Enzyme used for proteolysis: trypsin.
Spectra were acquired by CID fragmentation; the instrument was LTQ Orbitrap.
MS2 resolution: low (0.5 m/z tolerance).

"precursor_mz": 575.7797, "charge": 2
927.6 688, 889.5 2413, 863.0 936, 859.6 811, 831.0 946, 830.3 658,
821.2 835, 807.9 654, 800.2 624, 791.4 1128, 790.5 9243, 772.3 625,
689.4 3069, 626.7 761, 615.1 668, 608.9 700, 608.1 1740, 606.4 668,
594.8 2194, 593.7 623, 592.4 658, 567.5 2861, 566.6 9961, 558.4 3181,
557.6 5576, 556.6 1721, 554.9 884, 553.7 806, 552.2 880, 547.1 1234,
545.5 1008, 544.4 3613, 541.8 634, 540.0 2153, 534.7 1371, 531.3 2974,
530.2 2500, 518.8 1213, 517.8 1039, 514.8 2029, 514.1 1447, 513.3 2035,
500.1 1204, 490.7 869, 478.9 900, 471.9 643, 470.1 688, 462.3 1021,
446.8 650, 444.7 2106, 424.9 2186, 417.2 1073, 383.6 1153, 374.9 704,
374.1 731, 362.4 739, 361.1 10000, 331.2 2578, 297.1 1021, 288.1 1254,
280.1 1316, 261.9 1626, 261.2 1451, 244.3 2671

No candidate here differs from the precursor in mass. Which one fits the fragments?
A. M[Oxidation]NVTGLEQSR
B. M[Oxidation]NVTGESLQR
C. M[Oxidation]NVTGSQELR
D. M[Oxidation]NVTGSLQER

Answer: C (M[Oxidation]NVTGSQELR). The number of matched b and y ions is 7 for A, 7 for B, 12 for C and 9 for D.

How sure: 99%
Peak identities: y2 288.1; y3 417.2; y6 689.4; y7 790.5; y8 889.5; b3 361.1; b4 462.3; b6 606.4; y7-H2O 772.3; p-H2O++ 566.6; y7 iso1 791.4